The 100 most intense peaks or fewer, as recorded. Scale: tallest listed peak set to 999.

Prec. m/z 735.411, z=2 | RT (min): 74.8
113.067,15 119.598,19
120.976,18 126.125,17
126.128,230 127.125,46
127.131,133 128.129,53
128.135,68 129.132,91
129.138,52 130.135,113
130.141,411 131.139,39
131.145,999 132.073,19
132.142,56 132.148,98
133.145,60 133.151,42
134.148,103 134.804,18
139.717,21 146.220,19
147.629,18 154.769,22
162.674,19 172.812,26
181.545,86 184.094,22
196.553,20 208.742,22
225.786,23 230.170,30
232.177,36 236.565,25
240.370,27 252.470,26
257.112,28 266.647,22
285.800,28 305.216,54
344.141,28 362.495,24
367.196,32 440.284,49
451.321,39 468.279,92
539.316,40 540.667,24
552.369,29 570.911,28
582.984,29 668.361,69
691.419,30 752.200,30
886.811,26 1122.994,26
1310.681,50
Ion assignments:
131.145 → reporter
130.141 → reporter
126.128 → reporter
127.131 → reporter
130.135 → reporter
134.148 → reporter
132.148 → reporter
468.279 → b1
129.132 → reporter
668.361 → b3
128.135 → reporter
133.145 → reporter
132.142 → reporter
305.216 → intact tag
128.129 → reporter
129.138 → reporter
440.284 → a1
127.125 → reporter
133.151 → reporter
539.316 → b2
451.321 → y1
131.139 → reporter
552.369 → y2
126.125 → reporter
Peptide call: [TMTpro]-YAEYSTK[TMTpro]
ID confidence: fairly high
Modifications: a TMTpro tag on the N-terminus and a TMTpro tag on K7
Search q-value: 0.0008
From protein: Diacylglycerol kinase beta (Dgkb, Q6NS52)
Organism: Mus musculus
Observed mass: 1468.807 Da
Order taken from the database: Y4-S5

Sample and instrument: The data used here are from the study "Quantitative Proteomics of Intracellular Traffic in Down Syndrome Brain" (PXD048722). The biological source of the sample is Mus musculus. Sample details: strain: Ts65Dn x B6C3F1 offspring; material: cerebral cortex synaptic fraction; extract: Triton-insoluble synaptic fraction. The peptides result from digestion with trypsin. The instrument used was Orbitrap Fusion.